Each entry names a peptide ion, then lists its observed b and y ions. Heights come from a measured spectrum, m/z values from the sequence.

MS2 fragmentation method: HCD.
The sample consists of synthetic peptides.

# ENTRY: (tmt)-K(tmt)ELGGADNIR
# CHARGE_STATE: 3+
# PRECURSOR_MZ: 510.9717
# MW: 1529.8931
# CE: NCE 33
mz 175.119 intensity 0.36 [y(1)]
mz 288.203 intensity 0.05 [y(2)]
mz 294.218 intensity 0.08 [b(1)++]
mz 358.739 intensity 0.32 [b(2)++]
mz 402.246 intensity 0.43 [y(3)]
mz 415.281 intensity 0.16 [b(3)++]
mz 443.792 intensity 0.06 [b(4)++]
mz 472.302 intensity 0.07 [b(5)++]
mz 507.821 intensity 0.11 [b(6)++]
mz 517.273 intensity 0.01 [y(4)]
mz 565.335 intensity 1.00 [b(7)++]
mz 622.356 intensity 0.64 [b(8)++]
mz 645.331 intensity 0.02 [y(6)]
mz 678.898 intensity 0.17 [b(9)++]
mz 702.353 intensity 0.14 [y(7)]
mz 815.437 intensity 0.10 [y(8)]
mz 944.480 intensity 0.04 [y(9)]
mz 1243.705 intensity 0.01 [b(8)]
//

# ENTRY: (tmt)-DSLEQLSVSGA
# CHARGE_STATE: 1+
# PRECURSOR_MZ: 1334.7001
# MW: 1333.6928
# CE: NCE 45
mz 147.076 intensity 0.02 [y(2)]
mz 234.108 intensity 0.01 [y(3)]
mz 345.197 intensity 0.86 [b(1)]
mz 432.229 intensity 1.00 [b(2)]
mz 545.313 intensity 0.49 [b(3)]
mz 674.356 intensity 0.66 [b(4)]
mz 802.414 intensity 0.31 [b(5)]
mz 915.498 intensity 0.05 [b(6)]
mz 1002.531 intensity 0.01 [b(7)]
//

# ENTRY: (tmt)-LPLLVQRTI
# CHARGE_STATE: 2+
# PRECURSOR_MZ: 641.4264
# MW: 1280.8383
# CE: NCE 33
mz 233.150 intensity 0.03 [y(2)]
mz 343.254 intensity 0.96 [b(1)]
mz 389.251 intensity 0.02 [y(3)]
mz 440.307 intensity 0.01 [b(2)]
mz 470.303 intensity 0.04 [y(8)++]
mz 517.309 intensity 0.03 [y(4)]
mz 525.355 intensity 0.20 [b(7)++]
mz 553.391 intensity 0.08 [b(3)]
mz 575.879 intensity 0.06 [b(8)++]
mz 616.378 intensity 0.04 [y(5)]
mz 666.475 intensity 0.14 [b(4)]
mz 729.462 intensity 0.05 [y(6)]
mz 765.544 intensity 0.11 [b(5)]
mz 842.546 intensity 0.02 [y(7)]
mz 893.602 intensity 0.04 [b(6)]
mz 939.599 intensity 1.00 [y(8)]
//

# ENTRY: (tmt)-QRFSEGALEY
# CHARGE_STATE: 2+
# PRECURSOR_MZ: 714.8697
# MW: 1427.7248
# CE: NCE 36
mz 182.081 intensity 0.30 [y(1)]
mz 311.124 intensity 0.03 [y(2)]
mz 358.229 intensity 0.07 [b(1)]
mz 439.240 intensity 0.23 [b(5)++]
mz 467.751 intensity 0.52 [b(6)++]
mz 503.269 intensity 1.00 [b(7)++]
mz 514.330 intensity 0.06 [b(2)]
mz 559.811 intensity 0.52 [b(8)++]
mz 624.333 intensity 0.65 [b(9)++]
mz 661.398 intensity 0.02 [b(3)]
mz 748.430 intensity 0.03 [b(4)]
mz 877.473 intensity 0.11 [b(5)]
mz 934.494 intensity 0.28 [b(6)]
mz 1005.531 intensity 0.58 [b(7)]
mz 1071.510 intensity 0.03 [y(9)]
mz 1118.616 intensity 0.15 [b(8)]
mz 1247.658 intensity 0.06 [b(9)]
//

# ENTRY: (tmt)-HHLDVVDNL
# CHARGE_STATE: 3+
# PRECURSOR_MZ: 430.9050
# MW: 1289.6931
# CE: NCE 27
mz 132.102 intensity 0.08 [y(1)]
mz 252.648 intensity 0.04 [b(2)++]
mz 309.190 intensity 0.06 [b(3)++]
mz 366.703 intensity 0.71 [b(4)++]
mz 416.237 intensity 1.00 [b(5)++]
mz 465.772 intensity 0.19 [b(6)++]
mz 504.288 intensity 0.07 [b(2)]
mz 523.285 intensity 0.45 [b(7)++]
mz 580.307 intensity 0.11 [b(8)++]
mz 617.372 intensity 0.03 [b(3)]
mz 732.399 intensity 0.03 [b(4)]
mz 831.467 intensity 0.02 [b(5)]
//

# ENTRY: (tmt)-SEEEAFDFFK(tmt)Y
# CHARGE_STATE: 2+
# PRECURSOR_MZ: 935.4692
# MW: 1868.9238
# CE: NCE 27
mz 317.202 intensity 0.10 [b(1)]
mz 446.245 intensity 0.18 [b(2)]
mz 539.339 intensity 0.23 [y(2)]
mz 575.287 intensity 0.21 [b(3)]
mz 686.407 intensity 0.19 [y(3)]
mz 704.330 intensity 0.31 [b(4)]
mz 775.367 intensity 0.29 [b(5)]
mz 833.476 intensity 0.88 [y(4)]
mz 844.932 intensity 1.00 [b(10)++]
mz 922.436 intensity 0.23 [b(6)]
mz 948.503 intensity 0.24 [y(5)]
mz 1037.463 intensity 0.99 [b(7)]
mz 1095.571 intensity 0.18 [y(6)]
mz 1166.608 intensity 0.24 [y(7)]
mz 1184.531 intensity 0.16 [b(8)]
mz 1331.599 intensity 0.13 [b(9)]
mz 1424.694 intensity 0.12 [y(9)]
//

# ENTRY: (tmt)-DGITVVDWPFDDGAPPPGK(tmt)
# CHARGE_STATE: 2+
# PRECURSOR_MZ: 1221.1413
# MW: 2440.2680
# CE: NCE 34
mz 345.197 intensity 0.14 [b(1)]
mz 376.276 intensity 0.05 [y(1)]
mz 402.219 intensity 0.03 [b(2)]
mz 515.303 intensity 0.09 [b(3)]
mz 530.350 intensity 0.13 [y(3)]
mz 616.350 intensity 0.11 [b(4)]
mz 627.403 intensity 0.28 [y(4)]
mz 715.419 intensity 0.16 [b(5)]
mz 724.456 intensity 1.00 [y(5)]
mz 795.493 intensity 0.02 [y(6)]
mz 814.487 intensity 0.15 [b(6)]
mz 852.514 intensity 0.18 [y(7)]
mz 929.514 intensity 0.50 [b(7)]
mz 967.541 intensity 0.06 [y(8)]
mz 1082.568 intensity 0.02 [y(9)]
mz 1115.593 intensity 0.17 [b(8)]
mz 1229.636 intensity 0.01 [y(10)]
mz 1326.689 intensity 0.12 [y(11)]
mz 1359.715 intensity 0.01 [b(10)]
mz 1474.742 intensity 0.03 [b(11)]
mz 1512.768 intensity 0.06 [y(12)]
mz 1646.790 intensity 0.02 [b(13)]
mz 1717.827 intensity 0.07 [b(14)]
//

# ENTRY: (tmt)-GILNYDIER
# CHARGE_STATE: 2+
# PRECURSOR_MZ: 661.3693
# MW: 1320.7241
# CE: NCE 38
mz 175.119 intensity 0.98 [y(1)]
mz 287.192 intensity 0.36 [b(1)]
mz 304.162 intensity 0.10 [y(2)]
mz 400.276 intensity 0.47 [b(2)]
mz 417.246 intensity 1.00 [y(3)]
mz 513.360 intensity 0.31 [b(3)]
mz 532.273 intensity 0.08 [y(4)]
mz 627.403 intensity 0.46 [b(4)]
mz 695.336 intensity 0.05 [y(5)]
mz 790.466 intensity 0.08 [b(5)]
mz 809.379 intensity 0.07 [y(6)]
mz 905.493 intensity 0.64 [b(6)]
mz 922.463 intensity 0.09 [y(7)]
mz 1018.577 intensity 0.05 [b(7)]
mz 1035.547 intensity 0.02 [y(8)]
mz 1147.620 intensity 0.06 [b(8)]
//

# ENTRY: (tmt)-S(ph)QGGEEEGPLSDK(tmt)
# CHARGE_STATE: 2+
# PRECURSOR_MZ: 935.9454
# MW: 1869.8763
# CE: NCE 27
mz 376.276 intensity 1.00 [y(1)]
mz 397.169 intensity 0.29 [b(1)]
mz 491.303 intensity 0.12 [y(2)]
mz 525.227 intensity 0.07 [b(2)]
mz 578.335 intensity 0.19 [y(3)]
mz 582.249 intensity 0.11 [b(3)]
mz 639.270 intensity 0.04 [b(4)]
mz 768.313 intensity 0.15 [b(5)]
mz 788.472 intensity 0.16 [y(5)]
mz 845.493 intensity 0.51 [y(6)]
mz 897.355 intensity 0.16 [b(6)]
mz 974.536 intensity 0.15 [y(7)]
mz 1026.398 intensity 0.23 [b(7)]
mz 1083.419 intensity 0.07 [b(8)]
mz 1103.578 intensity 0.11 [y(8)]
mz 1289.642 intensity 0.03 [y(10)]
mz 1293.556 intensity 0.03 [b(10)]
mz 1346.664 intensity 0.07 [y(11)]
mz 1474.722 intensity 0.05 [y(12)]
mz 1495.615 intensity 0.06 [b(12)]
//

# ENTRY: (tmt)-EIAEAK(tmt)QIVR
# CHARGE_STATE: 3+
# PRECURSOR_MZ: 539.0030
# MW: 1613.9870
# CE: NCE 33
mz 175.119 intensity 0.88 [y(1)]
mz 274.187 intensity 0.05 [y(2)]
mz 359.213 intensity 0.21 [b(1)]
mz 472.316 intensity 0.76 [y(6)++]
mz 515.330 intensity 0.16 [y(4)]
mz 536.837 intensity 0.09 [y(7)++]
mz 543.334 intensity 0.14 [b(3)]
mz 550.839 intensity 0.46 [b(6)++]
mz 572.356 intensity 0.20 [y(8)++]
mz 614.869 intensity 0.90 [b(7)++]
mz 628.898 intensity 0.35 [y(9)++]
mz 671.411 intensity 0.91 [b(8)++]
mz 672.377 intensity 0.38 [b(4)]
mz 720.945 intensity 1.00 [b(9)++]
mz 743.414 intensity 0.08 [b(5)]
//

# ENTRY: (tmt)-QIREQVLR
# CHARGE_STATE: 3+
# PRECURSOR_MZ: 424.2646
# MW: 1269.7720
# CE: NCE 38
mz 175.119 intensity 1.00 [y(1)]
mz 288.203 intensity 0.28 [y(2)]
mz 314.211 intensity 0.16 [b(3)++]
mz 358.229 intensity 0.83 [b(1)]
mz 378.732 intensity 0.16 [b(4)++]
mz 387.271 intensity 0.26 [y(3)]
mz 400.741 intensity 0.05 [y(6)++]
mz 442.761 intensity 0.82 [b(5)++]
mz 457.283 intensity 0.20 [y(7)++]
mz 471.313 intensity 0.30 [b(2)]
mz 492.295 intensity 0.34 [b(6)++]
mz 515.330 intensity 0.30 [y(4)]
mz 548.837 intensity 0.23 [b(7)++]
mz 644.373 intensity 0.28 [y(5)]
mz 756.457 intensity 0.03 [b(4)]
mz 800.474 intensity 0.02 [y(6)]
mz 884.515 intensity 0.04 [b(5)]
mz 913.558 intensity 0.03 [y(7)]
mz 983.584 intensity 0.02 [b(6)]
//

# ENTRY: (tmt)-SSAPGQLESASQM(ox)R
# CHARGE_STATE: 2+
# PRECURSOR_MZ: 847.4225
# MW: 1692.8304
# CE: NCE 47
mz 175.119 intensity 0.51 [y(1)]
mz 317.202 intensity 0.61 [b(1)]
mz 404.234 intensity 1.00 [b(2)]
mz 475.271 intensity 0.84 [b(3)]
mz 572.324 intensity 0.03 [b(4)]
mz 629.346 intensity 0.13 [b(5)]
mz 757.404 intensity 0.34 [b(6)]
mz 870.488 intensity 0.06 [b(7)]
mz 999.531 intensity 0.05 [b(8)]
mz 1086.563 intensity 0.02 [b(9)]
mz 1157.600 intensity 0.01 [b(10)]
//

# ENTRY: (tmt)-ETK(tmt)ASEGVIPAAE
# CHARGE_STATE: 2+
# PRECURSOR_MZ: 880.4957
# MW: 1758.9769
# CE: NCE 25
mz 219.098 intensity 0.02 [y(2)]
mz 359.213 intensity 0.01 [b(1)]
mz 387.187 intensity 0.42 [y(4)]
mz 500.271 intensity 0.05 [y(5)]
mz 552.819 intensity 0.03 [b(6)++]
mz 581.329 intensity 0.02 [b(7)++]
mz 630.864 intensity 0.22 [b(8)++]
mz 687.406 intensity 1.00 [b(9)++]
mz 735.932 intensity 0.03 [b(10)++]
mz 771.451 intensity 0.19 [b(11)++]
mz 806.969 intensity 0.23 [b(12)++]
mz 1104.630 intensity 0.02 [b(6)]
mz 1260.720 intensity 0.07 [b(8)]
mz 1373.804 intensity 0.28 [b(9)]
//